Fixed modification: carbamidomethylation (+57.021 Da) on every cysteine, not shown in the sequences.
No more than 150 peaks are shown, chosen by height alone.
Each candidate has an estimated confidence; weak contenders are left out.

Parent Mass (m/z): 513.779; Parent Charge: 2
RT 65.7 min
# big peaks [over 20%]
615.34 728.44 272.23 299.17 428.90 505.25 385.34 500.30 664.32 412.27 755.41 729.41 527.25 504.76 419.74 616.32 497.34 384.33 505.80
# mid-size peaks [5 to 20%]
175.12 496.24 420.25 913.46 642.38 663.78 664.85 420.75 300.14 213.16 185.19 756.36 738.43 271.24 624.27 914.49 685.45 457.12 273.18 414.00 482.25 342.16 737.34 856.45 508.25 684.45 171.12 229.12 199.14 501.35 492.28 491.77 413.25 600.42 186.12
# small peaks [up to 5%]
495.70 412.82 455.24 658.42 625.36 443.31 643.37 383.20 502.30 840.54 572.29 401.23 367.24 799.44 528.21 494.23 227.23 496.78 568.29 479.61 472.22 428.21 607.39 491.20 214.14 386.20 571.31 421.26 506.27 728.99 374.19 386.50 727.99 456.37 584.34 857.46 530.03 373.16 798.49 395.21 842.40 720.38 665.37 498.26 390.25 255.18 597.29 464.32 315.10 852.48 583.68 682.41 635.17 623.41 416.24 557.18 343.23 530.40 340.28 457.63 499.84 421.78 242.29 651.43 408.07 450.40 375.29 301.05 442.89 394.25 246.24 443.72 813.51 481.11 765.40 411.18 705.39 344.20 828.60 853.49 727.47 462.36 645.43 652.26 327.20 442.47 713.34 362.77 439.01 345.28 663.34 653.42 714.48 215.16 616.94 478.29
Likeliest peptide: LGQLDDLPR
Estimated confidence: very strong, 99%
Alternative assignments: none
Formula: C44H75N13O15; Calculated mass: 1025.5506 Da; Explained intensity: 56%; Protein: Ribosome silencing factor (AB1Y20_011833, A0AB34IJJ9); Protein positions: 254-262; Neutral mass: 1025.543 Da; Residues the ladder does not order: none
Identified fragments:
- y1, 175.12
- y2, 272.23
- y3, 385.34
- y4, 500.30
- y5, 615.34
- y6, 728.44
- y7, 856.45
- y7++, 428.90
- y8, 913.46
- b2, 171.12
- b3, 299.17
- b4, 412.27
- b5, 527.25
- b6, 642.38
- b7, 755.41
- b8, 852.48
- y4-H2O, 482.25
- y5-H2O, 597.29
- y7-H2O++, 419.74
- b4-H2O, 394.25
- b4-NH3, 395.21
- b6-H2O, 624.27
- b7-NH3, 738.43
- parent-H2O++, 505.25
- y3 M+1, 386.20
- y4 M+1, 501.35
- b5 M+1, 528.21
- y5 M+1, 616.32
- b6 M+1, 643.37
- b7 M+1, 756.36
- y7 M+1, 857.46
- y8 M+1, 914.49

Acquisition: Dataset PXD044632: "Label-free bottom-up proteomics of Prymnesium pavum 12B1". The biological source of the sample is Prymnesium parvum. Recorded for this sample: strain: 12B1; material: lyophilized cell pellet; extract: tryptic peptides (urea/SDS lysate). Digested with trypsin. The instrument was Orbitrap Fusion, and the fragmentation method was CID. Fragment tolerance: 0.5 m/z.